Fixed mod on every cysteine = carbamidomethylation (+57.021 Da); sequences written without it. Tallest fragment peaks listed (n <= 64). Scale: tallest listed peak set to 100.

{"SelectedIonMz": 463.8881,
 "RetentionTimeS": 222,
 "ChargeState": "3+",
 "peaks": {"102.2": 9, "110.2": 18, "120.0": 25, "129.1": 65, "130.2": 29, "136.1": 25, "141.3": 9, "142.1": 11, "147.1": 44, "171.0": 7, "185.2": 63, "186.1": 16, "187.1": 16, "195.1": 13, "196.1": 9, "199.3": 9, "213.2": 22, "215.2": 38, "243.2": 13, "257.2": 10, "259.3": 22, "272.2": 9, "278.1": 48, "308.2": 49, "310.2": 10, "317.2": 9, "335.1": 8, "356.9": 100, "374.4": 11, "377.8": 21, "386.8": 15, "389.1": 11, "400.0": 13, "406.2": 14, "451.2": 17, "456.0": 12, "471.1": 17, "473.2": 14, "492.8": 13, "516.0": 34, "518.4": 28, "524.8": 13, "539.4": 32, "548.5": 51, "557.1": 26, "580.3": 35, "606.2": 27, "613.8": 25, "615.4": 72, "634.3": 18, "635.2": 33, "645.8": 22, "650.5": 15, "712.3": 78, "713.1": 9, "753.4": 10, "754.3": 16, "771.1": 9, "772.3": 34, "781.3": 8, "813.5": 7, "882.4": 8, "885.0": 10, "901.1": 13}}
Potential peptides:
#1 VLEM[Oxidation]EHTQQMK [very strong, 99%]
PTMs: oxidation on M4
Matched intensity: 30%
Backbone bonds with an ion: 9 of 10
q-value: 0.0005
Neutral mass: 1388.642 Da
Peaks accounted for: 129.1 (y1-18) | 185.2 (a2) | 278.1 (y2) | 147.1 (y1) | 772.3 (y6) | 635.2 (y5) | 557.1 (b9^2) | 645.8 (y10^2) | 213.2 (b2) | 110.2 (imm. H) | 451.2 (y7^2) | 386.8 (y6^2) | 406.2 (y3) | 492.8 (b8^2) | 524.8 (y8^2)

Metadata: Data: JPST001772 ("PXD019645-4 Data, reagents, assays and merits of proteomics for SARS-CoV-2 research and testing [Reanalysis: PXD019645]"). Peptides were generated by digestion with trypsin. These spectra were measured on Orbitrap Fusion Lumos. Fragments were measured at unit resolution, so match them within 0.5 m/z.